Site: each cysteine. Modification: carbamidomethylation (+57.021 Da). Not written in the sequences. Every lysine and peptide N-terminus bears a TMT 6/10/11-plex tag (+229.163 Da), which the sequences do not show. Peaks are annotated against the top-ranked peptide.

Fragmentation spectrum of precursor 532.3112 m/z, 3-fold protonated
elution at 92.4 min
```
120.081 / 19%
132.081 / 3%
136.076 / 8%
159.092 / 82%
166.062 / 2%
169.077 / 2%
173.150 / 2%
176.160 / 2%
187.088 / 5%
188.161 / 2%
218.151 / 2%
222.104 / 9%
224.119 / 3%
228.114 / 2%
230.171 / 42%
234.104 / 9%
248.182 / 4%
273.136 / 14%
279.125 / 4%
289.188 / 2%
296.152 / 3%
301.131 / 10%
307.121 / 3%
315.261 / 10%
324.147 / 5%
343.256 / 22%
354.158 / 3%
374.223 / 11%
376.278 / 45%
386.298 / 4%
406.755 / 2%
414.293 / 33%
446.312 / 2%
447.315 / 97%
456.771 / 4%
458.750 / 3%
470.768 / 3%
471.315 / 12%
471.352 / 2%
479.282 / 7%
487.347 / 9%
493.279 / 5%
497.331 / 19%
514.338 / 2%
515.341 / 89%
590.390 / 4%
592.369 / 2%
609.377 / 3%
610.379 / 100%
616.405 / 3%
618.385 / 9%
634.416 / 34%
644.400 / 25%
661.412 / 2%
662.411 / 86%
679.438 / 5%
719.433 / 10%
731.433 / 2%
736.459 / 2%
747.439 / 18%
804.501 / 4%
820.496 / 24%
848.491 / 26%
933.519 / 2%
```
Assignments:
- 120.081: Imm-F
- 136.076: Imm-Y
- 159.092: Imm-W
- 230.171: whole tag
- 273.136: internal HY-CO
- 296.152: internal WH-CO
- 301.131: internal HY
- 315.261: a1+
- 324.147: internal WH
- 343.256: b1+
- 374.223: y4++
- 376.278: y1+
- 386.298: a2+
- 414.293: b2+
- 447.315: y2+
- 458.750: y5-NH3++
- 487.347: a3+
- 493.279: b6++
- 497.331: b3-H2O+
- 515.341: b3+
- 592.369: y3-H2O+
- 610.379: y3+
- 634.416: a4+
- 644.400: b4-H2O+
- 662.411: b4+
- 747.439: y4+
- 820.496: a5+
- 848.491: b5+
- 933.519: y5+
Peptide candidates:
  LATFWHYAK - near certain, 99%
Modified residues: only the fixed ones
Molecular formula: C73[13C]8H117N15[15N]2O16
Theoretical neutral mass: 1593.9073 Da
Taxon: Mus musculus
Observed mass: 1593.912 Da
Order not fixed by the main ion series: none

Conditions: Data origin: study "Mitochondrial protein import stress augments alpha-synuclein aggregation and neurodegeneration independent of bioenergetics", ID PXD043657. The sample was sourced from Mus musculus. Cleaved with trypsin. Data were collected on Orbitrap Fusion Lumos.